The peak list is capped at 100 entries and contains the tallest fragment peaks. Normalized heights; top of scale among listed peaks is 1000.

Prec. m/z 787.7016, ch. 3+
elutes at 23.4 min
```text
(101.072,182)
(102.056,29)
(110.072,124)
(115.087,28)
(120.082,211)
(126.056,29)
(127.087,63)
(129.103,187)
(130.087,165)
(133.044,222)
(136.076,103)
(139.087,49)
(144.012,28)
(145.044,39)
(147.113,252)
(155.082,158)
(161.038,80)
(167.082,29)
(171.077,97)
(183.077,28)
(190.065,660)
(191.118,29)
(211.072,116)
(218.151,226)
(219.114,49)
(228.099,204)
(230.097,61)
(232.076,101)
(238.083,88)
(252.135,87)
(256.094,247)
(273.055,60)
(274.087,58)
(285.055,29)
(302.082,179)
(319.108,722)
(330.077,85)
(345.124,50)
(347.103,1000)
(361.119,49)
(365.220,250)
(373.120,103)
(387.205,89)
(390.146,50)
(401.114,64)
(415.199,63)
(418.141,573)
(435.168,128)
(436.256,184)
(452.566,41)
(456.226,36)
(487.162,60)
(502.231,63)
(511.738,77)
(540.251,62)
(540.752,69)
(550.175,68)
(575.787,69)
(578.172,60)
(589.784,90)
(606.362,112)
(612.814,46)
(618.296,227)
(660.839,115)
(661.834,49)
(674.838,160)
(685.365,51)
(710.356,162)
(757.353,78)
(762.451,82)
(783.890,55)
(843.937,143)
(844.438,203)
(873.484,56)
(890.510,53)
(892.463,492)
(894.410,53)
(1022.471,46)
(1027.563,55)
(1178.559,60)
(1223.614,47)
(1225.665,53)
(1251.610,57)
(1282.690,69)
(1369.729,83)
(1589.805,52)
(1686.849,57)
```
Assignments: 347.103 -> b2, 319.108 -> a2, 190.065 -> a1, 418.141 -> b3, 892.463 -> y18++, 147.113 -> y1, 365.220 -> y3, 218.151 -> y2, 133.044 -> immonium C(cam), 120.082 -> immonium F, 844.438 -> y17++ isotope, 129.103 -> y1-H2O, 436.256 -> y4, 101.072 -> immonium Q, 130.087 -> y1-NH3, 155.082 -> internal PG, 843.937 -> y17++, 110.072 -> immonium H, 606.362 -> y6, 136.076 -> immonium Y, 232.076 -> internal AC(cam), 252.135 -> internal PPG, 1369.729 -> y14, 762.451 -> y8, 1282.690 -> y13, 550.175 -> a4, 415.199 -> internal PPGY, 502.231 -> internal PPGYS, 127.087 -> internal PG-CO, 578.172 -> b4, 1686.849 -> y17, 873.484 -> y9-NH3, 1027.563 -> y10, 890.510 -> y9, 1225.665 -> y12, 1589.805 -> y16, 685.365 -> y14++, 390.146 -> a3, 361.119 -> internal EAC(cam), 219.114 -> internal AF, 191.118 -> internal AF-CO, 102.056 -> immonium E
Likeliest peptide: (cam)-C(cam)EAC(cam)PPGYSGPTHQGVGLAFAK - 0.60; alternatively C(cam)E(cam)AC(cam)PPGYSGPTHQGVGLAFAK - 0.30
Same sequence; the site is what is uncertain.
Protein match: Cartilage oligomeric matrix protein (COMP, P49747)
Protein positions: 151-172
Protein's organism: Homo sapiens
Precursor neutral mass: 2360.083 Da

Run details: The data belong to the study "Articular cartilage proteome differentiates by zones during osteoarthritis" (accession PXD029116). Sample source (organism): Homo sapiens. Digestion: trypsin. The spectra were recorded on Q Exactive.